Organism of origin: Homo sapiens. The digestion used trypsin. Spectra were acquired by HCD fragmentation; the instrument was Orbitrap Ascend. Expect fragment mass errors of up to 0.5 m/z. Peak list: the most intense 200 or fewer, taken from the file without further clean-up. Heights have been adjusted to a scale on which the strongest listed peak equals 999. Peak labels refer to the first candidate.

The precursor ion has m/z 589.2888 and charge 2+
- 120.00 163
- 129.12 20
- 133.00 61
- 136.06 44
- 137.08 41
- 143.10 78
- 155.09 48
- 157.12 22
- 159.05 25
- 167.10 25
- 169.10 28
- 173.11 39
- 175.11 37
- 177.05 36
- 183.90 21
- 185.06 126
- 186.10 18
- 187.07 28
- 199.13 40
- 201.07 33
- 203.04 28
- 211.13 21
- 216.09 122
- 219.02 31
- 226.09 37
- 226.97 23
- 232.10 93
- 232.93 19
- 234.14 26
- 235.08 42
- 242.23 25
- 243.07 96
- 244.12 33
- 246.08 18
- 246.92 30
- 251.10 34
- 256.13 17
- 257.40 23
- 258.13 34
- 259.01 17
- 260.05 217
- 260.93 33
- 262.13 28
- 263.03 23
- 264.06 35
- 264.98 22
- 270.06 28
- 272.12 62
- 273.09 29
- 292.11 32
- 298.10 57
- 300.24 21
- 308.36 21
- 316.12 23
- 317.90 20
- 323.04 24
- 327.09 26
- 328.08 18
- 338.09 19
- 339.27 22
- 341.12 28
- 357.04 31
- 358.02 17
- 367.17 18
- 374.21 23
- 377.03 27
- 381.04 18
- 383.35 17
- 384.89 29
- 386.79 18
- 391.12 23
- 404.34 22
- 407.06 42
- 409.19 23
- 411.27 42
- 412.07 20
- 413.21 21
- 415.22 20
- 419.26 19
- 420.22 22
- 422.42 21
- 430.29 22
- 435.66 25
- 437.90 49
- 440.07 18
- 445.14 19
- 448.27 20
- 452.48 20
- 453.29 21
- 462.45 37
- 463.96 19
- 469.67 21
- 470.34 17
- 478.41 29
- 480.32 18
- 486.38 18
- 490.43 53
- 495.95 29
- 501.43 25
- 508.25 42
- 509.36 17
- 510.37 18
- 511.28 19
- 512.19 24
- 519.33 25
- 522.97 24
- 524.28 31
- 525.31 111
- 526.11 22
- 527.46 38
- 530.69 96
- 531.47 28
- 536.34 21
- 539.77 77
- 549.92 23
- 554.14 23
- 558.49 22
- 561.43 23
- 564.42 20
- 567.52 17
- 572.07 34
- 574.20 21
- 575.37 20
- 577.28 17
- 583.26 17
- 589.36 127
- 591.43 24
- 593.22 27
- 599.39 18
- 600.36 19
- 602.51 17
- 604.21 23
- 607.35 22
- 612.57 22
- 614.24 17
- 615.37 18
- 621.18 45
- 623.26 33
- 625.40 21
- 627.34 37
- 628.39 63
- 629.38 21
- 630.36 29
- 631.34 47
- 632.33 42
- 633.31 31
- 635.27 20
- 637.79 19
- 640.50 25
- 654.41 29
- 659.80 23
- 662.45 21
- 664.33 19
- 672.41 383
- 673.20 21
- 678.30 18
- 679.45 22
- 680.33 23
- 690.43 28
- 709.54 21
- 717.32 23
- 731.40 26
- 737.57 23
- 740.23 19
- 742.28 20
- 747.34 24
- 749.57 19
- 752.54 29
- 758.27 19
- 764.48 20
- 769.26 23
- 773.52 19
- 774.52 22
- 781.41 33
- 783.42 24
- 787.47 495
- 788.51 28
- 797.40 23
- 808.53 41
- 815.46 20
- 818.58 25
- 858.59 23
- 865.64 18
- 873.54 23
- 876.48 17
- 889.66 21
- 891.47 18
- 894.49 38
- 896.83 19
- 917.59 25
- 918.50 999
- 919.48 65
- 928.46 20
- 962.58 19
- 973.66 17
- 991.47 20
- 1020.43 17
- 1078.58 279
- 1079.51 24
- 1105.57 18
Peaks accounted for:
mz,ion
918.50,y7
787.47,y6
672.41,y5
1078.58,y8
260.05,b2
120.00,Imm-F
185.06,y1
525.31,y4
530.69,y8-H2O(2+)
243.07,b2-NH3
232.10,a2
919.48,y7 M+1
298.10,y2
411.27,y3
788.51,y6 M+1
1079.51,y8 M+1
391.12,b3
526.11,y4 M+1
Assignment: VC[Carbamidomethyl]MDFNIIR[Label:13C(6)15N(4)]
Certainty: high
Competing matches: n/a
Modifications: carbamidomethylation on C2 and a heavy SILAC label on R9 | Calculated mass: 1176.5659 Da | Share of listed intensity explained: 40% | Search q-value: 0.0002 | Source protein: Isoleucine--tRNA ligase, cytoplasmic (IARS1, P41252) | Position in protein: 335-343 | Taxon: Homo sapiens | Measured neutral mass: 1176.563 Da | Stretches of unproven order: none